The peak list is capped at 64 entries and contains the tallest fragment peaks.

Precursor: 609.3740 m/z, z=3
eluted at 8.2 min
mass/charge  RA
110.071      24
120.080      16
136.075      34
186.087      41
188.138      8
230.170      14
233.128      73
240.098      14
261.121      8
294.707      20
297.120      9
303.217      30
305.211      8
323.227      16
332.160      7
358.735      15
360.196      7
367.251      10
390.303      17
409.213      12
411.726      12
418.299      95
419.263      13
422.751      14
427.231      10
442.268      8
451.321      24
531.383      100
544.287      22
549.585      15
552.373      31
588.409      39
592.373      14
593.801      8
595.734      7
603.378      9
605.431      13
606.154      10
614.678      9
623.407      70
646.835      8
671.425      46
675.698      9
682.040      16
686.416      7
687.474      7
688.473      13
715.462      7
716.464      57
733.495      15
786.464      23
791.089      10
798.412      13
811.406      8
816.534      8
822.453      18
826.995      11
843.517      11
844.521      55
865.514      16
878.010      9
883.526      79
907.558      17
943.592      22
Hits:
- [TMTpro]-ILGQQVPYATK[TMTpro], 0.99
Modifications: a TMTpro tag on the N-terminus and a TMTpro tag on K11 | Chemical formula: C72[13C]14H142N16[15N]4O22 | Calculated monoisotopic mass: 1825.0959 Da | Bond coverage: 10 of 10 | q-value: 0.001 | Source protein: Chitinase-3-like protein 1 (CHI3L1, P36222) | Position in protein: 311-321 | Neutral mass: 1825.100 Da | Order not fixed by the main ion series: none
Matched peaks: 136.075 (Imm-Y); 186.087 (int(GQ)); 332.160 (int(PYA)); 360.196 (int(VPY)); 390.303 (a1); 418.299 (b1); 427.231 (int(LGQQ)); 442.268 (y5^2+); 451.321 (y1); 531.383 (b2); 552.373 (y2); 588.409 (b3); 603.378 (precursor-H2O^3+); 623.407 (y3); 688.473 (a4); 716.464 (b4); 786.464 (y4); 816.534 (a5); 844.521 (b5); 865.514 (y5-H2O); 883.526 (y5); 943.592 (b6)

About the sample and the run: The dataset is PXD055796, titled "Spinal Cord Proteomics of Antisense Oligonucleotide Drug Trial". Sample species: Homo sapiens. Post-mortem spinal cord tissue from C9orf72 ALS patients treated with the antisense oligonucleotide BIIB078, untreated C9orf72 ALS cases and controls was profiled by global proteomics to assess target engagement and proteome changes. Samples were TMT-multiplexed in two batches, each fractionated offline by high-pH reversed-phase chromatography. Digestion was done with trypsin. Fragmentation by HCD; spectra measured on Orbitrap Astral.